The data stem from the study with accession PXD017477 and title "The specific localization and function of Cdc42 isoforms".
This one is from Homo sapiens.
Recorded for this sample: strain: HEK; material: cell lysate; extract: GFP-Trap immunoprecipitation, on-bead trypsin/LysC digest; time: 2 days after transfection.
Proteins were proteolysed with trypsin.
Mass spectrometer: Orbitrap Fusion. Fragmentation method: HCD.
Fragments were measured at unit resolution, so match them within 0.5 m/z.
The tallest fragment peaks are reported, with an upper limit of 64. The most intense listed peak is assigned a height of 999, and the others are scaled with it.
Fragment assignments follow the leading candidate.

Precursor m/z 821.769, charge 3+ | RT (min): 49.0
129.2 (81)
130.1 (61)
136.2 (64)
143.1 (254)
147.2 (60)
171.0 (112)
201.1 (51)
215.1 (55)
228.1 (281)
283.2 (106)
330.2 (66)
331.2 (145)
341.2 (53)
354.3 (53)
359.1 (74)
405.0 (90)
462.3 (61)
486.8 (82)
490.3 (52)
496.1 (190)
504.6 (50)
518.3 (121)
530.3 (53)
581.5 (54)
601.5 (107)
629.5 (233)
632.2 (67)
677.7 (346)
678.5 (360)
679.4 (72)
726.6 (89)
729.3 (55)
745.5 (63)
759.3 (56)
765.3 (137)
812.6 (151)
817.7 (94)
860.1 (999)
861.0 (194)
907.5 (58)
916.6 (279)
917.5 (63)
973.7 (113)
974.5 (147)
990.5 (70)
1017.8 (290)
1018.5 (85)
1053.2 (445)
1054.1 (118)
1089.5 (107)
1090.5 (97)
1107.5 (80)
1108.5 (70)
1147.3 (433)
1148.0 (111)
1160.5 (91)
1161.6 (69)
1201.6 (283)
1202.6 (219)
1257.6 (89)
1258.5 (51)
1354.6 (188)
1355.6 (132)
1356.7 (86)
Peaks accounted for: 147.2 = y1, 341.2 = y3, 990.5 = y9, 1201.6 = y12, 601.5 = y12^2, 726.6 = y14^2, 860.1 = y17^2, 916.6 = y18^2, 1017.8 = y20^2, 1053.2 = y21^2, 1147.3 = y23^2, 765.3 = y23^3, 171.0 = b2, 228.1 = b3, 359.1 = b4, 632.2 = b7, 745.5 = b8, 907.5 = y18-H2O^2, 143.1 = a2, 331.2 = a4, 1202.6 = y12+i
ID: AVGMASDIPGLHLPGGGRLPPEHGK [almost certain]
Theoretical neutral mass: 2462.2852 Da; Cleavages seen: 11 of 24; Residues the ladder does not order: A1-V2, S6-D7, P9-L11, H12-L13, P14-G16, G17-E22, H23-G24